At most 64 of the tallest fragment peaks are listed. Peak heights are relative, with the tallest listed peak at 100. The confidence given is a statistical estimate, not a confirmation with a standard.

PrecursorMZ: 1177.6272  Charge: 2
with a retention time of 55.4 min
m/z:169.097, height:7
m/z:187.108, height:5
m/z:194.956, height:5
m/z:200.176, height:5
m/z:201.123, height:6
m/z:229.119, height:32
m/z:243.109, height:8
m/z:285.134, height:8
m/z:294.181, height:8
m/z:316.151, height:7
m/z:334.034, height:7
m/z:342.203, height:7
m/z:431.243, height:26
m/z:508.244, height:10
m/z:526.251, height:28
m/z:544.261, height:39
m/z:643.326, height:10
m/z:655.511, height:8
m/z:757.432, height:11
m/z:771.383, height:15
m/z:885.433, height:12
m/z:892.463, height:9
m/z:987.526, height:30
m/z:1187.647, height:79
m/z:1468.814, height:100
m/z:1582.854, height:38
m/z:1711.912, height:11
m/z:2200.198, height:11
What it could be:
- VELSDVQNPAISITENVLHFK as its M+1 isotope: 0.90
Mods: none
Formula: C105H169N27O34
Monoisotopic mass: 2352.2325 Da
Explained intensity: 87%
Protein match: Very-long-chain (3R)-3-hydroxyacyl-CoA dehydratase 3 (HACD3, Q9P035)
Location: 23-43
Order not shown by the fragments: V1-E2, S4-D5, P9-I11, S12-I13, T14-E15, N16-L18, F20-K21
Peak identities:
294.181 y2
431.243 y3
757.432 y6
987.526 y8
1187.647 y10
1468.814 y13
1582.854 y14
229.119 b2
342.203 b3
544.261 b5
643.326 b6
771.383 b7
885.433 b8
526.251 b5-18
201.123 a2
169.097 int. PA
243.109 int. QN
285.134 int. HF
316.151 int. LSD

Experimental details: Material from Homo sapiens was analysed. The peptides result from digestion with trypsin. Precursor fragmentation: HCD.